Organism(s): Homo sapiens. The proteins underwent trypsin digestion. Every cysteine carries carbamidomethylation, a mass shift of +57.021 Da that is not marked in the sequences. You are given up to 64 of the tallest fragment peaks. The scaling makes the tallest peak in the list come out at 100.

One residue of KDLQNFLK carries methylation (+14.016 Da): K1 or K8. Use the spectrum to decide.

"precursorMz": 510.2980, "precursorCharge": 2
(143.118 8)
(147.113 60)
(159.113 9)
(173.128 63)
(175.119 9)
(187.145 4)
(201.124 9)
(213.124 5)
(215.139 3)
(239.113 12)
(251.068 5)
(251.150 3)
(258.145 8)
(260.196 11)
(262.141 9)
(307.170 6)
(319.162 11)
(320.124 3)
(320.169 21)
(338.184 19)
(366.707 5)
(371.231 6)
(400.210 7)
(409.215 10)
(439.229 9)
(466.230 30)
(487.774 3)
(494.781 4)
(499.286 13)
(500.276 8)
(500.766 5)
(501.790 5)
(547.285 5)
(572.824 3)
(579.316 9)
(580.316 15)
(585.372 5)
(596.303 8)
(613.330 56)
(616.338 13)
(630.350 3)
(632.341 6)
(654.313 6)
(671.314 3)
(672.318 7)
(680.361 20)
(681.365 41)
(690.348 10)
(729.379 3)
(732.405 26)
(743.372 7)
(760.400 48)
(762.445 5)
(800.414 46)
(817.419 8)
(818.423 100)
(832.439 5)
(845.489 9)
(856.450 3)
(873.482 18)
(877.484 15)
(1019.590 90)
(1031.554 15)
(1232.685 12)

y1 at 147.113, b5 at 613.330 and b6 at 760.400 can be explained by K1 but not by K8. The modification is on K1: K(+14.02)DLQNFLK.

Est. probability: 90%
Ions assigned: y1 at 147.113; b2 at 258.145; y2 at 260.196; b5++ at 307.170; b3 at 371.231; b4 at 499.286; p-NH3++ at 501.790; b5-NH3 at 596.303; b5 at 613.330; y5-NH3 at 632.341; a6 at 732.405; b6-NH3 at 743.372; b6 at 760.400; y6 at 762.445; a7 at 845.489; b7-NH3 at 856.450; b7 at 873.482; y7 at 877.484; p at 1019.590